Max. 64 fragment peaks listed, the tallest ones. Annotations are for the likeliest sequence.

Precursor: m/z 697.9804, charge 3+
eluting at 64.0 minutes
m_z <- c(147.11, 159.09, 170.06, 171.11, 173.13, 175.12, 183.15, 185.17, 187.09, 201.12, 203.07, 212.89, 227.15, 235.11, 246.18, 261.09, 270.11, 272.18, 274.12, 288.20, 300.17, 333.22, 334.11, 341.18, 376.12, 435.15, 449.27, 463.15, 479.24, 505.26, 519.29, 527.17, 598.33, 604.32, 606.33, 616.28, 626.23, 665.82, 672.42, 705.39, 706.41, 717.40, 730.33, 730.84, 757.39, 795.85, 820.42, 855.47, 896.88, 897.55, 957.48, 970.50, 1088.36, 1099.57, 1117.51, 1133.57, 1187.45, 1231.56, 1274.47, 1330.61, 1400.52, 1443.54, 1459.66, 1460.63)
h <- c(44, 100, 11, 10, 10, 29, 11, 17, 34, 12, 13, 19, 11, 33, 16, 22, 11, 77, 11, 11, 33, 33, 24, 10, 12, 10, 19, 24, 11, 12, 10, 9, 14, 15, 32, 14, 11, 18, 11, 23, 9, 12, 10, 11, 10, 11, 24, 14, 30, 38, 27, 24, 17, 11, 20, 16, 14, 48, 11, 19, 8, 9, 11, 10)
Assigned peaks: 147.11 is y1, 246.18 is y2, 333.22 is y3, 519.29 is y4, 606.33 is y5, 705.39 is y6, 820.42 is y7, 957.48 is y8, 479.24 is y8^2, 1117.51 is y9, 1231.56 is y10, 616.28 is y10^2, 1330.61 is y11, 665.82 is y11^2, 1459.66 is y12, 730.33 is y12^2, 795.85 is y13^2, 896.88 is y15^2, 300.17 is b2, 272.18 is a2, 203.07 is internal-SD, 261.09 is internal-ME, 274.12 is internal-WS, 334.11 is internal-SDM, 376.12 is internal-DME, 463.15 is internal-SDME, 527.17 is internal-NC[Carbamidomethyl]HD, 159.09 is W immonium, 730.84 is y12^2 M+1
Shortlist:
  IWSDMEVNC[Carbamidomethyl]HDVSWSVK: near certain
Theoretical neutral mass: 2090.9190 Da
Explained intensity: 58%
Cleavages seen: 14 of 16
From protein: Ig-like domain-containing protein (DPMN_093215, A0A9D4R1N1)
Taxon: Dreissena polymorpha
Neutral mass: 2090.919 Da

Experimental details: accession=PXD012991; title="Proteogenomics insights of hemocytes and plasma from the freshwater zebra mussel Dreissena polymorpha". The material is from Dreissena polymorpha. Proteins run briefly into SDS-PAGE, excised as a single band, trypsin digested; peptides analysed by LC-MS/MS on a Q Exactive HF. Proteolysis: trypsin.